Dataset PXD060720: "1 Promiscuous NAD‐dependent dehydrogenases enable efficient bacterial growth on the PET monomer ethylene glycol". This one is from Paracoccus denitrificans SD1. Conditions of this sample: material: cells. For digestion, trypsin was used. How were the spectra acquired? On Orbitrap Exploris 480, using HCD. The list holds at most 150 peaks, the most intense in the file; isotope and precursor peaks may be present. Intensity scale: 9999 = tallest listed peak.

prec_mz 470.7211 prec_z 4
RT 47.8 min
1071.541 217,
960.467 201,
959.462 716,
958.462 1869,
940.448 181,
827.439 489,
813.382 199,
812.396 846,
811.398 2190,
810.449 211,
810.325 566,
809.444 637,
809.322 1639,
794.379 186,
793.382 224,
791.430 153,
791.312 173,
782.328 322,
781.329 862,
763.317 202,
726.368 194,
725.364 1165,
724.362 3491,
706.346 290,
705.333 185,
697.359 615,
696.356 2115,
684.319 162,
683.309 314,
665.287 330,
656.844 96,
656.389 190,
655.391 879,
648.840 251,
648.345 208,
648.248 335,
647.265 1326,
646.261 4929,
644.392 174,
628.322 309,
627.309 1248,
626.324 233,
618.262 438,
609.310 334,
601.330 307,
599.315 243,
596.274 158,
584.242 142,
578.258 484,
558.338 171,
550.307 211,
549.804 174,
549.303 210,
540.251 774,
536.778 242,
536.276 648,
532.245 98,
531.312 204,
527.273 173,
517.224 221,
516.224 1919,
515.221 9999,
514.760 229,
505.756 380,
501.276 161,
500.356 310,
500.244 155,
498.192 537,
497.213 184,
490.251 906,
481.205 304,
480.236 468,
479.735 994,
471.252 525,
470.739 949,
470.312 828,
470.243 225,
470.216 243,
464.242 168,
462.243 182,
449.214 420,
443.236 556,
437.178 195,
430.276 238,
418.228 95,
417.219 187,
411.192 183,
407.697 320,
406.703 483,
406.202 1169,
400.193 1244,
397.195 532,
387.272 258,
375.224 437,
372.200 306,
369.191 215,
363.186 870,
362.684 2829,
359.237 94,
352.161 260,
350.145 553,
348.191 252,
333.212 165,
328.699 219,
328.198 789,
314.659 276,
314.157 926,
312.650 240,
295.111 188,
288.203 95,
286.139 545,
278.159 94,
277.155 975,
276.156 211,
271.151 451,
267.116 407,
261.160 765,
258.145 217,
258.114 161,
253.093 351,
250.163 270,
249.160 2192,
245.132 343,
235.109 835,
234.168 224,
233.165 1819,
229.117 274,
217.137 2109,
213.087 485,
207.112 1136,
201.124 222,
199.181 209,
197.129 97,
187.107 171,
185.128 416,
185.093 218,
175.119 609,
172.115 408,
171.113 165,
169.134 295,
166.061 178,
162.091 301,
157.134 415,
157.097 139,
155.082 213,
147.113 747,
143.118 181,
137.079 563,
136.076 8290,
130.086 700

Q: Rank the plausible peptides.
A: RNEDMYLFSPHDVEK - 99%

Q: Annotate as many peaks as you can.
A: 130.086 = y1-17; 136.076 = immonium Y; 137.079 = immonium Y 13C; 147.113 = y1; 157.097 = SP-28 internal; 185.093 = SP internal; 201.124 = VE-28 internal; 207.112 = FS-28 internal; 229.117 = VE internal; 233.165 = LF-28 internal; 234.168 = LF-28 internal 13C; 235.109 = FS internal; 249.160 = YL-28 internal; 250.163 = YL-28 internal 13C; 253.093 = HD internal; 258.114 = b4^2+; 258.145 = y2-18; 261.160 = LF internal; 267.116 = MY-28 internal; 271.151 = b2; 276.156 = y2; 277.155 = YL internal; 278.159 = YL internal 13C; 295.111 = MY internal; 314.157 = y5^2+; 314.659 = y5^2+ 13C; 348.191 = LFS internal; 350.145 = PHD internal; 352.161 = HDV internal; 362.684 = y6^2+; 363.186 = y6^2+ 13C; 372.200 = a3; 375.224 = y3; 397.195 = y7-18^2+; 400.193 = b3; 406.202 = y7^2+; 406.703 = y7^2+ 13C; 437.178 = SPHD internal; 449.214 = PHDV internal; 479.735 = y8^2+; 480.236 = y8^2+ 13C; 481.205 = HDVE internal; 490.251 = y4; 497.213 = b4-18; 498.192 = b4-17; 515.221 = b4; 516.224 = b4 13C; 517.224 = b4 13C2; 527.273 = y9-18^2+; 536.276 = y9^2+; 536.778 = y9^2+ 13C; 578.258 = PHDVE internal; 618.262 = a5; 627.309 = y5; 646.261 = b5; 647.265 = b5 13C; 706.346 = y6-18; 724.362 = y6; 725.364 = y6 13C; 726.368 = y6 13C2; 781.329 = a6; 782.328 = a6 13C; 791.312 = b6-18; 793.382 = y7-18; 809.322 = b6; 810.325 = b6 13C; 811.398 = y7; 812.396 = y7 13C; 940.448 = y8-18; 958.462 = y8; 959.462 = y8 13C; 960.467 = y8 13C2; 1071.541 = y9
Probable second peptide in the scan: MLSFESVK [z=2] - 245.132 = b2; 333.212 = y3; 696.356 = y6; 794.379 = b7; 809.444 = y7